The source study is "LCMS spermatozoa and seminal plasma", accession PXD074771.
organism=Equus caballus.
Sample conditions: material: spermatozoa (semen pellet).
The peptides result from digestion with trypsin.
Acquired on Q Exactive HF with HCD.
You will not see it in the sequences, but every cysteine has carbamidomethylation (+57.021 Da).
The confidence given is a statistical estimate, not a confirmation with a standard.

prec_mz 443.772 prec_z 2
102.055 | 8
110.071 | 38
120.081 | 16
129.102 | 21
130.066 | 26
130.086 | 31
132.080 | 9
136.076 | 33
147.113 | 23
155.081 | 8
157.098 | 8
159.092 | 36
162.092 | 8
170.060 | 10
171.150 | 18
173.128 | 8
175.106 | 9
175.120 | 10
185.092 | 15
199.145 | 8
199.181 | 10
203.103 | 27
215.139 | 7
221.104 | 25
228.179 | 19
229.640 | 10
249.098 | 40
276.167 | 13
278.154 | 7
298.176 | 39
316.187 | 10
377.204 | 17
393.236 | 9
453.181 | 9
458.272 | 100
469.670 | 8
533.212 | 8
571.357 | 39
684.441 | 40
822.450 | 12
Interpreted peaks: {"y1": 175.12, "y4": 458.27, "y4++": 229.64, "y5": 571.36, "y6": 684.44, "b2": 203.10, "b3": 316.19, "b2-H2O": 185.09, "b3-H2O": 298.18, "a2": 175.11}
Rank 1: TTIIPVSR
Chance of being right: 0.99
Runners-up: none close
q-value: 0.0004
Residues whose order the peaks leave open: P5-S7